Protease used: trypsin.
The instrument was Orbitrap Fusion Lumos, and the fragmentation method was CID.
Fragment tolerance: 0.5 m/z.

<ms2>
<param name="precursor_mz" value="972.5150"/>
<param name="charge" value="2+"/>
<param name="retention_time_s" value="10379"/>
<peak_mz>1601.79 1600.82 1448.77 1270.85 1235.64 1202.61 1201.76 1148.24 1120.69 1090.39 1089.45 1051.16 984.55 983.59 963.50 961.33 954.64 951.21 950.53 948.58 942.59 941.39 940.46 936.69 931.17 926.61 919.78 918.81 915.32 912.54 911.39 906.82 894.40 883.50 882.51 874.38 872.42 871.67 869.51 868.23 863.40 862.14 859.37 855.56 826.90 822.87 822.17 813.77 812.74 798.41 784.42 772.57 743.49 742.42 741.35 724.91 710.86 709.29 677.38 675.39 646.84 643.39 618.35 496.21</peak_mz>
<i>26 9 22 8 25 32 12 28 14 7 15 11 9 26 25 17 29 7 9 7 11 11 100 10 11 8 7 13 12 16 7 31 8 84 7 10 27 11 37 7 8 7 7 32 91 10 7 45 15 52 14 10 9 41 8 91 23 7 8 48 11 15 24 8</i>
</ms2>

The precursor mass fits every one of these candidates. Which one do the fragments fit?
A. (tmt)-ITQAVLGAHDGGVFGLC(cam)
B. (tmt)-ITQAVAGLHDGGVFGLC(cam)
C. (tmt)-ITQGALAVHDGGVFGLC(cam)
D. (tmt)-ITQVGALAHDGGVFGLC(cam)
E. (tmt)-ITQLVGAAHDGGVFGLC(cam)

Which one? A, (tmt)-ITQAVLGAHDGGVFGLC(cam). Matched b and y fragment ions: 21 for A, 19 for B, 16 for C, 16 for D and 17 for E.

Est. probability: 0.99
Peak identities: 724.91 b13++, 826.90 b15++, 883.50 b16++, 798.41 b14++, 675.39 b12++, 742.42 b5+, 855.56 b6+, 1202.61 y12+, 983.59 b8+, 1601.79 y16+, 963.50 precursor-H2O++, 1235.64 b10+, 618.35 b10++, 1448.77 b13+, 961.33 y9+, 912.54 b7+, 643.39 b4+, 1089.45 y11+, 1120.69 b9+, 646.84 b11++, 743.49 b5+ isotope, 984.55 b8+ isotope, 894.40 b7-H2O+, 496.21 y4+, 1090.39 y11+ isotope, 709.29 y7+